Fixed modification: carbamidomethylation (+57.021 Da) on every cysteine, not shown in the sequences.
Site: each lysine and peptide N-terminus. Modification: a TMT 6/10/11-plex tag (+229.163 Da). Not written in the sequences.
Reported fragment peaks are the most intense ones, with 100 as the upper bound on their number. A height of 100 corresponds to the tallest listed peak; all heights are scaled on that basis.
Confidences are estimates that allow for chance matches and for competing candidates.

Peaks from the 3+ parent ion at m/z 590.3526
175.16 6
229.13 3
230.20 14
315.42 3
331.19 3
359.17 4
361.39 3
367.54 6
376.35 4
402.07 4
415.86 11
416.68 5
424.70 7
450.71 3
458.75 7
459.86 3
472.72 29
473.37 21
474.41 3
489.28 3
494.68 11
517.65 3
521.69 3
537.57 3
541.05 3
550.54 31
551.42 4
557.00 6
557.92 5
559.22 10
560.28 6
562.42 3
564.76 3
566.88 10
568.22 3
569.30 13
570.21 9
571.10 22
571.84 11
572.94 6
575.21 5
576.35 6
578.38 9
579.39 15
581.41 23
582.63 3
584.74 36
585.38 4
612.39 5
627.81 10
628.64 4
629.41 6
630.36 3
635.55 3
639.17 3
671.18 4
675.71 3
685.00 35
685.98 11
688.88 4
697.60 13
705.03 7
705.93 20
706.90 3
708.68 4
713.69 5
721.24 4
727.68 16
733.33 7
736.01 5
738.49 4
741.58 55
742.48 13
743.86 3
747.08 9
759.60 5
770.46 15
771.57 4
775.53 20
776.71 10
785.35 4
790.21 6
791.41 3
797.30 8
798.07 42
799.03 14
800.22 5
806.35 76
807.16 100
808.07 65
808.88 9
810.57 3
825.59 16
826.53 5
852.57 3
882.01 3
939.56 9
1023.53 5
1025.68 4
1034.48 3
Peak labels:
175.16	y1
331.19	a1
359.17	b1
415.86	b3 2+
472.72	b4 2+
473.37	b2
474.41	b2 M+1
571.10	b6 2+
584.74	prec-H2O 3+
627.81	b7 2+
629.41	y5
630.36	y5 M+1
685.00	b8 2+
705.93	y10 2+
741.58	b9 2+
798.07	b10 2+
825.59	y7
826.53	y7 M+1
939.56	y8
Matches:
1. ENKNPVNNLIR (confident)
Calculated monoisotopic mass: 1768.0361 Da; Error: -0.1 ppm; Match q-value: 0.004; Source protein: Nectin-3 (NECTIN3, Q9NQS3); Location: 473-483; Neutral mass: 1768.036 Da

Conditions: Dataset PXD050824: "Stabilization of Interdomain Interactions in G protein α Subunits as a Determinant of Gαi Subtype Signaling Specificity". Derived from Homo sapiens. Proteolysis: trypsin. Peptides were fragmented with CID and the spectra were recorded on Orbitrap Fusion. The fragment scans are low resolution (about ±0.5 m/z).